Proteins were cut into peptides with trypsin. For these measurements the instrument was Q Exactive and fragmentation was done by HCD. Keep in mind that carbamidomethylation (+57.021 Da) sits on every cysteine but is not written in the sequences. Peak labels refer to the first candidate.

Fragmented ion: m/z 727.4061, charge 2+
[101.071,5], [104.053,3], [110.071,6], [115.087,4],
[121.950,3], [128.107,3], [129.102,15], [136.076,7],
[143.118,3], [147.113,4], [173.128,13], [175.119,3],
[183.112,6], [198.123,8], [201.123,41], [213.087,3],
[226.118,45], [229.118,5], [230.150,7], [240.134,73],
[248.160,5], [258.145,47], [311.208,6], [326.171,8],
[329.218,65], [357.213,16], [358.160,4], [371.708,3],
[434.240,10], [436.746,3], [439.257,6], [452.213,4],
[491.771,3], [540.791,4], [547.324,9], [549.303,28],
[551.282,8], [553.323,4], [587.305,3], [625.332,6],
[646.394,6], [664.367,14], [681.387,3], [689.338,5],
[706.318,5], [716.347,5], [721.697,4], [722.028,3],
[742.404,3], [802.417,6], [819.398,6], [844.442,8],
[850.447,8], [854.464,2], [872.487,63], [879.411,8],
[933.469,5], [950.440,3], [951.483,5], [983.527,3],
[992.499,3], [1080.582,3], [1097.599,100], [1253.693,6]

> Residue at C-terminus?
It is lysine (K).

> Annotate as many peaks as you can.
* 147.113 = y1 +K
* 248.160 = y2 +T
* 434.240 = y3 +W
* 547.324 = y4 +L
* 646.394 = y5 +V
* 872.487 = y7 +PE
* 436.746 = y7^2+
* 1097.599 = y9 +PQ
* 549.303 = y9^2+
* 1253.693 = y11 +GV
* 201.123 = b2 +VT
* 258.145 = b3 +G
* 357.213 = b4 +V
* 129.102 = y1-H2O
* 983.527 = y8-NH3
* 491.771 = y8-H2O^2+
* 1080.582 = y9-NH3
* 540.791 = y9-NH3^2+
* 183.112 = b2-H2O
* 240.134 = b3-H2O
* 173.128 = a2
* 230.150 = a3
* 329.218 = a4
* 198.123 = int. PQ-CO
* 226.118 = int. PQ
* 229.118 = int. EV
* 326.171 = int. PEV
* 439.257 = int. PEVL
* 452.213 = int. PQPE
* 551.282 = int. PQPEV
* 625.332 = int. PEVLW
* 664.367 = int. PQPEVL
* 101.071 = Imm-Q

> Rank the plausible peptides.
VTGVPQPEVLWTK
ID confidence: almost certain, 99%

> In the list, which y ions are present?
y1, y2, y3, y4, y5, y7, y9 and y11.

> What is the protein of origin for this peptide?
Obscurin (PSYICH_LOCUS8494, A0A9P0GFX6), residues 2860 to 2872.